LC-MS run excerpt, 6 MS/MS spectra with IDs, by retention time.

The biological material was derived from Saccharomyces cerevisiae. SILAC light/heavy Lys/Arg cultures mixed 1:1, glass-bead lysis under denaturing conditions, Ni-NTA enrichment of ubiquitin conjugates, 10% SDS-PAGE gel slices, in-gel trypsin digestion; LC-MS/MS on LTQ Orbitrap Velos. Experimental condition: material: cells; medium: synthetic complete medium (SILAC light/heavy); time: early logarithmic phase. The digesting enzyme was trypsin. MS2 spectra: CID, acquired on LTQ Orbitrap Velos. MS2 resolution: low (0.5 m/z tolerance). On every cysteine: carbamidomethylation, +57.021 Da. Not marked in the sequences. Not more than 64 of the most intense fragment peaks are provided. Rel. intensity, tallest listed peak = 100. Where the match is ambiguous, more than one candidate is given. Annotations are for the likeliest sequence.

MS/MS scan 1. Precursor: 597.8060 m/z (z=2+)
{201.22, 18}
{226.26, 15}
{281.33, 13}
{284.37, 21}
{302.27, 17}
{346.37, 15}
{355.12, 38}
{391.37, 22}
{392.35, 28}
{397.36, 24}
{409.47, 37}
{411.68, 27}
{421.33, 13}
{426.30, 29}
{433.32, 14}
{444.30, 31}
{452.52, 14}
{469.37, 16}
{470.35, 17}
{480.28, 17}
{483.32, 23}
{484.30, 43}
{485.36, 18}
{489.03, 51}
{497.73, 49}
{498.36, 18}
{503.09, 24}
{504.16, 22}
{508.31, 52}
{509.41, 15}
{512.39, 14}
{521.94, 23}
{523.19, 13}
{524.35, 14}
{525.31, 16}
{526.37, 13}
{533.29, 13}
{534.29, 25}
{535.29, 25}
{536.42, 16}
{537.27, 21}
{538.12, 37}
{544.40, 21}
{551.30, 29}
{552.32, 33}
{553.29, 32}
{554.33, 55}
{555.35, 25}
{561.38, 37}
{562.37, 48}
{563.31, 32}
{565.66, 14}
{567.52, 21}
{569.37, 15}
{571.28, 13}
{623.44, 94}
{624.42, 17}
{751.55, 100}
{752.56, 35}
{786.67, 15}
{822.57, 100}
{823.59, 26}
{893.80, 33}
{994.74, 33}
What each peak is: y6 = 751.55; y7 = 822.57; y5 = 623.44; b6-18 = 554.33; y4 = 508.31; y10^2+ = 562.37; y3 = 409.47; y6 isotope = 752.56; y8 = 893.80; y9 = 994.74; b5 = 444.30; b5-18 = 426.30; y3-17 = 392.35; y7 isotope = 823.59; y3-18 = 391.37; b3-18 = 284.37; b2 = 201.22; b3 = 302.27; y5 isotope = 624.42; b8 = 786.67; y4 isotope = 509.41; y2 = 281.33
Sequence: AETAAQDVQQK[Label:13C(6)] (confidence 0.99)
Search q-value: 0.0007

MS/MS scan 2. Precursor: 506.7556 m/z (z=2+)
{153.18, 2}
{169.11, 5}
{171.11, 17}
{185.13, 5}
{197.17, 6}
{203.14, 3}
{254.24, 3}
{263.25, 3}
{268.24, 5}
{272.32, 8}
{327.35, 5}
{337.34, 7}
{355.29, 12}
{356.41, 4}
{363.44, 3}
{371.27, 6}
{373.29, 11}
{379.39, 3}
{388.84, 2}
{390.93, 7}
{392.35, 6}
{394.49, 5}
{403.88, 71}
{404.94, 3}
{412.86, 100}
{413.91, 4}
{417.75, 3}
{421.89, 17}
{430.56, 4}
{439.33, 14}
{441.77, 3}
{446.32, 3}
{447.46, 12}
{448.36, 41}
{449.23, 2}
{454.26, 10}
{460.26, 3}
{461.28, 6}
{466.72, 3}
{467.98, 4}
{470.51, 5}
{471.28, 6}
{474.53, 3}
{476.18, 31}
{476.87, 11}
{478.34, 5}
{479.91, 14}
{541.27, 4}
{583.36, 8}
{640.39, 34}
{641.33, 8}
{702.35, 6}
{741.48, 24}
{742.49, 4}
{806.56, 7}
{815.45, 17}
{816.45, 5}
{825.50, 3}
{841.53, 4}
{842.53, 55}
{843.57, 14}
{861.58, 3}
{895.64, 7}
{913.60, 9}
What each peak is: y7-18^2+ = 412.86; y7 = 842.53; y8-18^2+ = 448.36; y5 = 640.39; y6 = 741.48; b2 = 171.11; y7^2+ = 421.89; y7 isotope = 843.57; b4-18 = 355.29; b4 = 373.29; y3 = 454.26; y8 = 913.60; y5 isotope = 641.33; b3 = 272.32; y4 = 583.36; y8-18 = 895.64; y2 = 268.24; y6 isotope = 742.49; b6-18 = 541.27; b4-18 isotope = 356.41; b3-18 = 254.24; y7-17 = 825.50
Sequence: VATTGEWDK[Label:13C(6)] (confidence 0.99)
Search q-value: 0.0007

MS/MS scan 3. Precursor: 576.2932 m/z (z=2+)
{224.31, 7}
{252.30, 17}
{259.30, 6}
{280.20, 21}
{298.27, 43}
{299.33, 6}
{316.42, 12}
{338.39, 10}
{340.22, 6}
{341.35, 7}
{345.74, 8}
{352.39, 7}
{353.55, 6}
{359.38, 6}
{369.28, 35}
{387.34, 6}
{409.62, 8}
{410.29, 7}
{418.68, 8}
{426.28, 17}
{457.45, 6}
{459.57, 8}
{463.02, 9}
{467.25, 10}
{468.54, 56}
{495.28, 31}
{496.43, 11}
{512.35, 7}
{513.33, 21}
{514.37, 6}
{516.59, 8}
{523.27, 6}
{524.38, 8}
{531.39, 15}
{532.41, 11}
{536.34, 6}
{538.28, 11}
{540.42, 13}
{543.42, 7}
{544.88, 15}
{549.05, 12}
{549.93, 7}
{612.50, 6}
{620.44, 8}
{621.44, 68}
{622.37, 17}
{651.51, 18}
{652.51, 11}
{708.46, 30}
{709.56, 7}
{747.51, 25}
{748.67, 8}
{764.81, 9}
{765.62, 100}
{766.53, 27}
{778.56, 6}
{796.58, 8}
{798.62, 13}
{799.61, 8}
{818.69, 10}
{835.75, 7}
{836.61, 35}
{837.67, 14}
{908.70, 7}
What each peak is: y7 = 765.62; y5 = 621.44; y9^2+ = 468.54; b3-18 = 298.27; y8 = 836.61; b4-18 = 369.28; y6 = 708.46; y7 isotope = 766.53; y7-18 = 747.51; b6-18 = 513.33; y5 isotope = 622.37; b5-18 = 426.28; b6 = 531.39; y8 isotope = 837.67; b3 = 316.42; y3 = 338.39; y4 = 524.38; b8-18 = 796.58; y7-18 isotope = 748.67; y6 isotope = 709.56; a4 = 359.38; b4 = 387.34; b6-18 isotope = 514.37
Sequence: ESVAGSPWGQK[Label:13C(6)] (confidence 0.99)
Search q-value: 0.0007

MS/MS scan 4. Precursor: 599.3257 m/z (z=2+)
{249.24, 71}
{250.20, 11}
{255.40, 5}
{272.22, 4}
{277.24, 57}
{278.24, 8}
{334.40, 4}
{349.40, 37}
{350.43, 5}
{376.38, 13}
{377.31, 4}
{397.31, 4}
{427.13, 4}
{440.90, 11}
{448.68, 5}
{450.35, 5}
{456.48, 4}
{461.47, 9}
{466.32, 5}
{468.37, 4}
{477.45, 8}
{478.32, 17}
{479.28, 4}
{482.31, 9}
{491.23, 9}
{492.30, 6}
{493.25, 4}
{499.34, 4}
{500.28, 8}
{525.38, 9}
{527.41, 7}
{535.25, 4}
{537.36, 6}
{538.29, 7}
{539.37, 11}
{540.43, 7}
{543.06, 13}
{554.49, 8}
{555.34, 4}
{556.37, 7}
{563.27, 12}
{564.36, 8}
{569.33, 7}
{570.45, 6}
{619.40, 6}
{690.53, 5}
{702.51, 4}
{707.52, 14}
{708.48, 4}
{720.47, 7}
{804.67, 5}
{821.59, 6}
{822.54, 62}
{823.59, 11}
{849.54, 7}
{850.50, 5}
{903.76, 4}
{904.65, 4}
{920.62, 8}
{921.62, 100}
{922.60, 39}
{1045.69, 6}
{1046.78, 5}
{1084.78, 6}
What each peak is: y8 = 921.62; a2 = 249.24; y7 = 822.54; b2 = 277.24; y8 isotope = 922.60; y3 = 349.40; y4 = 478.32; y6 = 707.52; b3 = 376.38; y9^2+ = 543.06; y7 isotope = 823.59; y8^2+ or y4-17 = 461.47; b4 = 491.23; b7 = 849.54; b6 = 720.47; b5 = 619.40; y9 = 1084.78; b9 = 1045.69; b7 isotope = 850.50; y6-17 = 690.53; y3 isotope = 350.43; y6 isotope = 708.48; b6-18 = 702.51; y8-17 = 904.65; b3 isotope = 377.31; y4 isotope = 479.28
Sequence: LYVDQTEPVK[Label:13C(6)] (confidence 0.99)
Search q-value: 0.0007

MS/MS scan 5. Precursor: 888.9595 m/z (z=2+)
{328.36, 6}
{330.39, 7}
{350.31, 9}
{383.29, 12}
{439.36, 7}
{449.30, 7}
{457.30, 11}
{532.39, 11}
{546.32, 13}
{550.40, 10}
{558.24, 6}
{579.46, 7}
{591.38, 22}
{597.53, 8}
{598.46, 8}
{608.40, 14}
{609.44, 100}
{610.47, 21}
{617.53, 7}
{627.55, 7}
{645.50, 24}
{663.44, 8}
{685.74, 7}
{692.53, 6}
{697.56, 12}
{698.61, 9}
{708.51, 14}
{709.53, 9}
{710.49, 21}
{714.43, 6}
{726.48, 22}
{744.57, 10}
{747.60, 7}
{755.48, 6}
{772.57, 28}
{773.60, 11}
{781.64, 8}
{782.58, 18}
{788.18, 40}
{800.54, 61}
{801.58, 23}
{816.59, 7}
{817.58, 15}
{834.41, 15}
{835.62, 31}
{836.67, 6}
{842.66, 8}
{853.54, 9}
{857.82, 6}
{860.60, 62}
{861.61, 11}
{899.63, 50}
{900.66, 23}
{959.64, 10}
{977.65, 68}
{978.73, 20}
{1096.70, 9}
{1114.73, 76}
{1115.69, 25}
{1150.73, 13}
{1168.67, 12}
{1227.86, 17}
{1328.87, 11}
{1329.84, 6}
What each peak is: y5 = 609.44; y10 = 1114.73; y9 = 977.65; b7 = 800.54; b8 = 899.63; y14^2+ = 788.18; a7 = 772.57; y10 isotope = 1115.69; b6-18 = 645.50; b7 isotope = 801.58; b8 isotope = 900.66; y5-18 = 591.38; y6 = 710.49; y5 isotope = 610.47; y9 isotope = 978.73; b7-18 = 782.58; y11 = 1227.86; b11-18 = 1150.73; b11 = 1168.67; y3 = 383.29; b5-18 = 532.39; y12 = 1328.87; b5 = 550.40; y9-18 = 959.64; b3 = 350.31; y10-18 = 1096.70; b6 = 663.44; y7 = 781.64; b4 = 449.30; y13^2+ = 714.43; y6-18 = 692.53; y12 isotope = 1329.84
Sequence: SDFVTLHVPATPETEK[Label:13C(6)] (confidence 0.99)
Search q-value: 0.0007

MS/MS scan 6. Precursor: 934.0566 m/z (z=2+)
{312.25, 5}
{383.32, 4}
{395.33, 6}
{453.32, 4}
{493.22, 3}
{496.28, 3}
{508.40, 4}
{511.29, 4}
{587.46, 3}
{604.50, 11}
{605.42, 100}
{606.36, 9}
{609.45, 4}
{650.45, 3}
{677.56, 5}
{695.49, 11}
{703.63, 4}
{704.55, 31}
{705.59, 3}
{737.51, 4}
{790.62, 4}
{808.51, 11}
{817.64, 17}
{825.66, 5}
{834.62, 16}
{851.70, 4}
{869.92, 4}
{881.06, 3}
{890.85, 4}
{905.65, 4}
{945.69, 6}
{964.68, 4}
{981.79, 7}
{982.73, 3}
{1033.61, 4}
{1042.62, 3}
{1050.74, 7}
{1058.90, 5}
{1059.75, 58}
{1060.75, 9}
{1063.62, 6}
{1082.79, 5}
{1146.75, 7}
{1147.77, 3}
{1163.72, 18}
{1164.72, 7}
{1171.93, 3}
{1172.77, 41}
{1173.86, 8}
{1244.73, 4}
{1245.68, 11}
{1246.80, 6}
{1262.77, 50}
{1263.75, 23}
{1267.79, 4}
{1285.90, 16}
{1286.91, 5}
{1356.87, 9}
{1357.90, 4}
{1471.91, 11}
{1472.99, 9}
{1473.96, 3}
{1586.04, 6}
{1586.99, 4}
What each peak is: y5 = 605.42; y9 = 1059.75; b13 = 1262.77; y10 = 1172.77; y6 = 704.55; b13 isotope = 1263.75; b12 = 1163.72; y7 = 817.64; y11 = 1285.90; y15^2+ = 834.62; y13 = 1471.91; b13-17 = 1245.68; b8 = 695.49; b9 = 808.51; y5 isotope = 606.36; y12 = 1356.87; y9 isotope = 1060.75; y10 isotope = 1173.86; b12-17 = 1146.75; b12 isotope = 1164.72; b11 = 1050.74; y3 = 395.33; b13-17 isotope = 1246.80; b16 = 1586.04; y8 = 945.69; y11 isotope = 1286.91; b8-18 = 677.56; b9-18 = 790.62; b13-18 = 1244.73; b10-17 = 905.65; y4 = 508.40; y12 isotope = 1357.90; b11-17 = 1033.61; b16 isotope = 1586.99; b6 = 511.29; y11-18 = 1267.79; y5-18 = 587.46; b12-17 isotope = 1147.77; b6-18 = 493.22; y9-17 = 1042.62; y6 isotope = 705.59
Sequence: AGAPVDALINQIVPLLEK[Label:13C(6)] (confidence 0.99)
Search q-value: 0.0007